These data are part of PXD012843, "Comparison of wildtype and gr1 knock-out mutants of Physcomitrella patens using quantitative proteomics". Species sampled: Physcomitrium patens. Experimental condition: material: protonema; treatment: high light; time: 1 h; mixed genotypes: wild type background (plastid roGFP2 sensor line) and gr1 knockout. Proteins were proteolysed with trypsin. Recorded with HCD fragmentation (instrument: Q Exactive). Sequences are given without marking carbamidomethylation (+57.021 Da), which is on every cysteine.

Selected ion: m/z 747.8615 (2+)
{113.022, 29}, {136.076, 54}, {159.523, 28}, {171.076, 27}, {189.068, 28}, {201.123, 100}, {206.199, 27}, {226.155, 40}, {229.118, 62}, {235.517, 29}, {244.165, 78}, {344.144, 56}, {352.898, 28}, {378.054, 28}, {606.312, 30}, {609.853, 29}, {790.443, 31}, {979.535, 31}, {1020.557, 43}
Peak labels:
201.12,a2
226.16,y2-18
229.12,b2
244.17,y2
344.14,b3
790.44,y8
Best candidate: DLDMTETFGVAAPK
How sure: fairly high, 90%
Close rivals: nothing close
Modified residues: none | Chemical formula: C65H103N15O23S | Precursor mass error: +0.8 ppm | Explained intensity: 47% | Backbone bonds with an ion: 4 of 13 | Neutral mass: 1493.708 Da | Order taken from the database: D1-L2, M4-E6, T7-A12, P13-K14